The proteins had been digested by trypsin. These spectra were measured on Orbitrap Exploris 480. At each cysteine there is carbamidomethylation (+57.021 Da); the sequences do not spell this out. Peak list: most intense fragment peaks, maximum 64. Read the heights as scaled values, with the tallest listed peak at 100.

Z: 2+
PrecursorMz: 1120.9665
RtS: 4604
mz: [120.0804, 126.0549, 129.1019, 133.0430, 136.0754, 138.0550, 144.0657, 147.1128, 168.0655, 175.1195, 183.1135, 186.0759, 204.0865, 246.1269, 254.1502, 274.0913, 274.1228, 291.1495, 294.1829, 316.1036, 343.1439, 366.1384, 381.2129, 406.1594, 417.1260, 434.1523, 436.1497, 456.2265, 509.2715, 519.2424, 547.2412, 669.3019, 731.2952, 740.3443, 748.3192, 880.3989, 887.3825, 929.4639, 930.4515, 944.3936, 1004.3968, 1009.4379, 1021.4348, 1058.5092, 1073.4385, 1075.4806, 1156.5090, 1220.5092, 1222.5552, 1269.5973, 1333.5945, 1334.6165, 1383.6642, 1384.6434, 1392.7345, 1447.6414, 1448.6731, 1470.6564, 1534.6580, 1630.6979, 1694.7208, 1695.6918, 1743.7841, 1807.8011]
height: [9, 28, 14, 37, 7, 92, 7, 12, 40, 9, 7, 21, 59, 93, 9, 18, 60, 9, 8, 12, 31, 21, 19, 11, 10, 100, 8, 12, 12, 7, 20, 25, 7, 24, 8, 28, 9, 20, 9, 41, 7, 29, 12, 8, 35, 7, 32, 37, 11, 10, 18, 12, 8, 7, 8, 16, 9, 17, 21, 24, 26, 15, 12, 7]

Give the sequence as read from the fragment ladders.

The 2+ precursor ion, m/z 1120.9665, has neutral mass 2239.918 Da.

y series read C-terminus first; origin at water plus a proton (19.018):
y1 147.1128: +128.0950 = K
y2 294.1829: +147.0701 = F
y3 381.2129: +87.0300 = S
y4 509.2715: +128.0586 = Q
y5 669.3019: +160.0304 = C(+57.02)
y6 740.3443: +71.0424 = A
y7 887.3825: +147.0382 = M(+15.99)
y8 944.3936: +57.0111 = G
y9 1073.4385: +129.0449 = E
y10 1220.5092: +147.0707 = F
y11 1333.5945: +113.0853 = L/I
y12 1447.6414: +114.0469 = N
y13 1534.6580: +87.0166 = S
What is left from the last y ion to MH+: 706.27 = unidentified residues

Starting from a proton (1.007), the b series reads from the N-terminus:
b2 274.1228: +273.1155 = tentatively C(+57.02) + L/I, or S + W, order unknown
b3 434.1523: +160.0295 = C(+57.02)
b4 547.2412: +113.0889 = L/I
b ion 1021.4348: +474.1936 = unidentified residues

b 547.2412 plus y 1534.6580 differs from the neutral mass plus two protons by 160.03 = C(+57.02)

Together the steps give [273.1155 Da]CLCSNLFEGM(+15.99)ACQSFK, with each open stretch written as its mass. I and L are not distinguished.

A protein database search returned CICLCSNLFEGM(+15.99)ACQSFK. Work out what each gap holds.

C(+57.02)I accounts for the 273.1155 gap (calc. 273.115).
Peptide mass: 2239.919 Da (calculated).

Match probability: 0.99
Interpreted peaks: {"y1": 147.1128, "y2": 294.1829, "y3": 381.2129, "y4": 509.2715, "y5": 669.3019, "y6": 740.3443, "y7": 887.3825, "y8": 944.3936, "y9": 1073.4385, "y10": 1220.5092, "y11": 1333.5945, "y12": 1447.6414, "y13": 1534.6580, "y14": 1694.7208, "y15": 1807.8011, "b2": 274.1228, "b3": 434.1523, "b4": 547.2412, "b8": 1021.4348, "y1-18": 129.1019, "y8-64": 880.3989, "y9-64": 1009.4379, "y10-64": 1156.5090, "y11-64": 1269.5973, "y14-64": 1630.6979, "y15-64": 1743.7841, "b8-17": 1004.3968, "a1": 133.0430, "a2": 246.1269, "a3": 406.1594, "a4": 519.2424, "immonium F": 120.0804}